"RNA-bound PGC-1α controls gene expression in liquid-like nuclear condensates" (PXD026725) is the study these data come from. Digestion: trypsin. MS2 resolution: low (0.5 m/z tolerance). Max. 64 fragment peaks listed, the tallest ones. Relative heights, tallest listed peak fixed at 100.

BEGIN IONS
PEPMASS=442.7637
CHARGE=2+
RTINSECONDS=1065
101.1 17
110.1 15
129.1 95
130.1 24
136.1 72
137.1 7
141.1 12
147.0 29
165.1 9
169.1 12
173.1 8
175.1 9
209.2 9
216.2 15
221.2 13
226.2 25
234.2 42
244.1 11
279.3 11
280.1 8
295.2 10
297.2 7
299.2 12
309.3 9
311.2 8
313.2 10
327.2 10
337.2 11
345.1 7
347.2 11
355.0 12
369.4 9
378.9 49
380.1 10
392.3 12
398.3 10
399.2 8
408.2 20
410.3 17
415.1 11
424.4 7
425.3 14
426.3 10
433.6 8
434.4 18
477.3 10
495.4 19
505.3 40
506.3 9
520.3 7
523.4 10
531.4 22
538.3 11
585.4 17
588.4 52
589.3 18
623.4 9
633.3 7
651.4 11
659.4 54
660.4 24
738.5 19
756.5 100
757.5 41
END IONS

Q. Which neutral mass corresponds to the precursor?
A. 883.513 Da, i.e. (m/z − 1.00728) × 2.

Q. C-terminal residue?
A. Lysine (K).

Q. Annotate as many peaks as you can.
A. y1 (147.0), y2 (234.2), y3 (347.2), y4 (434.4), y5 (531.4), y6 (588.4), y7 (659.4), y8 (756.5), y8^2 (378.9), b2 (226.2), b3 (297.2), b6 (538.3), b7 (651.4), b8 (738.5), y1-H2O (129.1), y2-H2O (216.2), b2-NH3 (209.2), b3-H2O (279.3), b4-NH3 (337.2), b6-H2O (520.3), b7-H2O (633.3), a1 (101.1), y6 iso1 (589.3), y7 iso1 (660.4), y8 iso1 (757.5)

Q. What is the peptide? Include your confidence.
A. KPAGPSISK
Match confidence: fairly confident
Runners-up: KPSLPSQK, doubtful
Different peptides fit this precursor.